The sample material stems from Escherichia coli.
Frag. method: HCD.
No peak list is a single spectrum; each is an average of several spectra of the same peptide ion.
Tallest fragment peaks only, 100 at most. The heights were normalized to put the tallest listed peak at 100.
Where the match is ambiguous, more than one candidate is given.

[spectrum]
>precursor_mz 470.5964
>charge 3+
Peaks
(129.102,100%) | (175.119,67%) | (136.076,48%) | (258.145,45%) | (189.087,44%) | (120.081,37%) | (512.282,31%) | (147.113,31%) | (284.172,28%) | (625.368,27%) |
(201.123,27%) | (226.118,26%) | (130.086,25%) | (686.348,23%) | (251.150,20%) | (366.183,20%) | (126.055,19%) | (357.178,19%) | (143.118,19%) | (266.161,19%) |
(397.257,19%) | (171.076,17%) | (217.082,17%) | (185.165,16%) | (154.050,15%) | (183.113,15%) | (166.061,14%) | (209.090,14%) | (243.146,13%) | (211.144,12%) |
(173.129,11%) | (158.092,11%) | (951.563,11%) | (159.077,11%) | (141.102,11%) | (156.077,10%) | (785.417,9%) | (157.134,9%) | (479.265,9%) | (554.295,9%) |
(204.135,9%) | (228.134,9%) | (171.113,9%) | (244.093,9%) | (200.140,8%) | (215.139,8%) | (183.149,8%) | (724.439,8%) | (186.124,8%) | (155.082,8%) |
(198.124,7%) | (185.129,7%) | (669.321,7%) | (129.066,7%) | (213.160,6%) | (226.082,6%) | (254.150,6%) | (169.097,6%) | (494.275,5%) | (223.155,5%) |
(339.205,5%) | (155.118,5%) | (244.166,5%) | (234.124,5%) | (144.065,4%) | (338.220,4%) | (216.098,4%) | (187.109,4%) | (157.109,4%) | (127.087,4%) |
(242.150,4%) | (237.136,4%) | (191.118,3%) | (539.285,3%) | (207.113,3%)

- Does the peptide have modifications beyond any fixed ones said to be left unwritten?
  No, none to report.

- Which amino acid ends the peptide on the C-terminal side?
  Lysine (K)

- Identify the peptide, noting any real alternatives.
  SENKLNVIDLHK (99%)

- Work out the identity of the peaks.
  129.102 (y1-H2O), 130.086 (y1-NH3), 147.113 (y1), 189.087 (a2), 217.082 (b2), 266.161 (y2-H2O), 284.172 (y2), 366.183 (int(DLH)), 397.257 (y3), 479.265 (int(IDLH)), 494.275 (y4-H2O), 512.282 (y4), 554.295 (b5-H2O), 625.368 (y5), 669.321 (b6-NH3), 686.348 (b6), 724.439 (y6), 785.417 (b7), 951.563 (y8)

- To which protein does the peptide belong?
  Histidine/lysine/arginine/ornithine transport ATP-binding protein HisP (hisP, P07109), residues 2 to 13.

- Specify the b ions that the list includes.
  b2, b6 and b7.

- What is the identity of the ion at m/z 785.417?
  That's b7 at m/z 785.417, in other words the first 7 residues (SENKLNV), charge 1+.